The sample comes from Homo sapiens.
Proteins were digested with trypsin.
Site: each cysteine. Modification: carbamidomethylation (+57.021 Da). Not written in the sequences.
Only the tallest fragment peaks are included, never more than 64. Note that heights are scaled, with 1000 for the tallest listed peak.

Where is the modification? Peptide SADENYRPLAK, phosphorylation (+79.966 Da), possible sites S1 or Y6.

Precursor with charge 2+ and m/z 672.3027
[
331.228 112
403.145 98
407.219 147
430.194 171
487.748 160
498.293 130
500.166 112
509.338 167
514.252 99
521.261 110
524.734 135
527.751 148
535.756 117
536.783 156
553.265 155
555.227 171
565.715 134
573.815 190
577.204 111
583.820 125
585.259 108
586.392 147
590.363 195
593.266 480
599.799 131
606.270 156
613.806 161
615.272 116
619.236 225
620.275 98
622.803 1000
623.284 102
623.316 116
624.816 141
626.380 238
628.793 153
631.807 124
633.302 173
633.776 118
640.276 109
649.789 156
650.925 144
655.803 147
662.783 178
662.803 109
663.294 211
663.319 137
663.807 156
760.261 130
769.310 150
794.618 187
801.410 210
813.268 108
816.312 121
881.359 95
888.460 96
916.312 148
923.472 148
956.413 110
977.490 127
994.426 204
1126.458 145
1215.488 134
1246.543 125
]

The peptide is SADENY[Phospho]RPLAK, with the modification on Y6. ion(s): y8²⁺ at 535.756, y9²⁺ at 593.266 and y10²⁺ at 628.793 | fits: Y6 | does not fit: S1.

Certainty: 0.99
Marked peaks: y3 = 331.23, b4 = 403.15, b5-NH3 = 500.17, y8²⁺ = 535.76, b9-NH3²⁺ = 555.23, y9²⁺ = 593.27, y10-NH3²⁺ = 620.28, precursor-H3PO4²⁺ = 623.32, y10²⁺ = 628.79, precursor-H2O²⁺ = 663.29, b7 = 916.31, b9 = 1126.46